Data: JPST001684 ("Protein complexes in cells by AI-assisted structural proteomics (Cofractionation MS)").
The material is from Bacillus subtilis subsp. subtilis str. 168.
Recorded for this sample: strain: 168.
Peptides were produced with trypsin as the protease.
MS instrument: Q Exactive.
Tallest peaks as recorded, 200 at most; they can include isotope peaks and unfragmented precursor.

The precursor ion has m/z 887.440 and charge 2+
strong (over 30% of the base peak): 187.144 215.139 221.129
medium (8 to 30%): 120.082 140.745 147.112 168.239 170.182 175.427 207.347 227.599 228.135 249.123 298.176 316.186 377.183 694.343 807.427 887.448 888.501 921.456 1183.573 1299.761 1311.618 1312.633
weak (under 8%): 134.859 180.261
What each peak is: none
Leading candidate: no confident match
Precursor neutral mass: 1772.865 Da